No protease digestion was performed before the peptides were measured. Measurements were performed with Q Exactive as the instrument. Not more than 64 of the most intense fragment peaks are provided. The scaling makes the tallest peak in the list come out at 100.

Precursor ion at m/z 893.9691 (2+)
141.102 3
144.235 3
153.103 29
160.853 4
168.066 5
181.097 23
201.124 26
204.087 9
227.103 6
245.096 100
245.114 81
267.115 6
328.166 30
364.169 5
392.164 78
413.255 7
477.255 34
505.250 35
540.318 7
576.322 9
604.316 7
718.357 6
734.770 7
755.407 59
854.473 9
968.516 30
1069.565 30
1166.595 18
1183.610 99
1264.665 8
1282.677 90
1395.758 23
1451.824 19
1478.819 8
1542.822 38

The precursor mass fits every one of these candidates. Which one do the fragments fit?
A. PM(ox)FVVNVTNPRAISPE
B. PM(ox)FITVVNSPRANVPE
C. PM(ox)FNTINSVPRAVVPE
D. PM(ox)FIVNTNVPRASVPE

(D)

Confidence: 90%
Peak annotations: 245.096 = b2; 1183.610 = y11; 1282.677 = y12; 245.114 = y2; 392.164 = b3; 755.407 = y7; 1542.822 = b14; 505.250 = b4; 477.255 = a4; 1069.565 = y10; 968.516 = y9; 328.166 = b3-CH4SO; 1395.758 = y13; 181.097 = b2-CH4SO; 576.322 = a5; 854.473 = y8; 1264.665 = y12-H2O; 1478.819 = b14-CH4SO; 540.318 = b5-CH4SO; 604.316 = b5; 718.357 = b6; 227.103 = y2-H2O; 364.169 = a3